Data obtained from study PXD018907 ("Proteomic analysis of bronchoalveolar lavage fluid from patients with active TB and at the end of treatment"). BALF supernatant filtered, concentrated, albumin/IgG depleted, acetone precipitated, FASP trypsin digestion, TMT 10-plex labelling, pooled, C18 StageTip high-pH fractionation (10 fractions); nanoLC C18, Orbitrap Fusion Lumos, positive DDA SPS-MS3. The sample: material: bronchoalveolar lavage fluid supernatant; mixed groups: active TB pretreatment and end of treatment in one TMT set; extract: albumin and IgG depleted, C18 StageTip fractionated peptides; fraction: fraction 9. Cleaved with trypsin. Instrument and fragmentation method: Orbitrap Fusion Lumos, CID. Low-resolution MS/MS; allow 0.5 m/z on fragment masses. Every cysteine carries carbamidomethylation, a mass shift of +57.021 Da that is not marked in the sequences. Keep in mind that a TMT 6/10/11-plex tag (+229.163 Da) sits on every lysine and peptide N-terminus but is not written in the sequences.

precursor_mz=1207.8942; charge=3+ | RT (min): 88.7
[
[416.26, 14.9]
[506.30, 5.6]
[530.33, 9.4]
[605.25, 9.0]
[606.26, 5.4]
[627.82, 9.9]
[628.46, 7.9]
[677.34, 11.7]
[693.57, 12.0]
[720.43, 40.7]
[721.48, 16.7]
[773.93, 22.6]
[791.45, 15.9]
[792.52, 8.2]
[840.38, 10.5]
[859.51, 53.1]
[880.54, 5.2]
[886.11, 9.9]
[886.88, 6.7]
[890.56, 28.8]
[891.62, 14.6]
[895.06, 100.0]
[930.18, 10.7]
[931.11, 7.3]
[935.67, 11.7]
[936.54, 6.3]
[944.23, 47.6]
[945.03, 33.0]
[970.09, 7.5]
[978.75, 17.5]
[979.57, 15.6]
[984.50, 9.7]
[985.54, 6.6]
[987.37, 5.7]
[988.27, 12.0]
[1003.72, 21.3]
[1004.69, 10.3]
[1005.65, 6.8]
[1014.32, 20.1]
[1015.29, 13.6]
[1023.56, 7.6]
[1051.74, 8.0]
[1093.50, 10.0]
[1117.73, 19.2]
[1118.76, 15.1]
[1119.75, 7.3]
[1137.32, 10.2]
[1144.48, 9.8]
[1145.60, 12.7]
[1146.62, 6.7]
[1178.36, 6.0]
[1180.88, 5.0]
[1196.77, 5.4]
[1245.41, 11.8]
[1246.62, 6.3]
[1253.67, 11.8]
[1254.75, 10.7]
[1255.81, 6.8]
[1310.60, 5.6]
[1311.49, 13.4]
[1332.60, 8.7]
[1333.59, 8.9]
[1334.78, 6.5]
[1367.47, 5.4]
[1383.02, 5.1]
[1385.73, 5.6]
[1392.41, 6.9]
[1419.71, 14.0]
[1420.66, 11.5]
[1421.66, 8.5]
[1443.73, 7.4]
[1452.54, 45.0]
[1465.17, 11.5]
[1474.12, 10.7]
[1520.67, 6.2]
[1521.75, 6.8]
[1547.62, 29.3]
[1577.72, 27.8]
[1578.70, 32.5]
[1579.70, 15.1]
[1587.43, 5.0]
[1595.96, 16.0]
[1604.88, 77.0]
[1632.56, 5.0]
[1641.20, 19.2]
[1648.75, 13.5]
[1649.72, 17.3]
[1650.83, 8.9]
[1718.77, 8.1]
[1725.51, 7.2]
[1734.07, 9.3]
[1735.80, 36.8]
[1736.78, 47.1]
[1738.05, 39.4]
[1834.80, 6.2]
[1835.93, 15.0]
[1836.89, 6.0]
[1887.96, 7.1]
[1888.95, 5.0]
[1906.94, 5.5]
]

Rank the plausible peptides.
IYVDAVINHMCGNAVSAGTSSTCGSYFNPGSR
Match probability: 99%

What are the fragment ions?
416.26 -> y4, 530.33 -> y5, 677.34 -> y6, 840.38 -> y7, 984.50 -> y9, 1144.48 -> y10, 1332.60 -> y12, 1419.71 -> y13, 1520.67 -> y14, 1577.72 -> y15, 1648.75 -> y16, 1735.80 -> y17, 1834.80 -> y18, 506.30 -> b2, 720.43 -> b4, 791.45 -> b5, 890.56 -> b6, 1003.72 -> b7, 1117.73 -> b8, 627.82 -> b9++, 1385.73 -> b10, 693.57 -> b10++, 944.23 -> b15++, 1051.74 -> b18++, 1145.60 -> b20++, 1718.77 -> y17-NH3, 1887.96 -> y19-H2O, 978.75 -> b16-H2O++, 721.48 -> b4 isotope, 792.52 -> b5 isotope, 891.62 -> b6 isotope, 985.54 -> y9 isotope, 1004.69 -> b7 isotope, 1118.76 -> b8 isotope, 1333.59 -> y12 isotope, 1420.66 -> y13 isotope, 1521.75 -> y14 isotope, 1578.70 -> y15 isotope, 1736.78 -> y17 isotope, 1888.95 -> y19-H2O isotope

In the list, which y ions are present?
y4, y5, y6, y7, y9, y10, y12, y13, y14, y15, y16, y17 and y18.

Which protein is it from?
Pancreatic alpha-amylase (AMY2A, P04746), residues 108 to 139 (other genes whose proteins hold it: 1).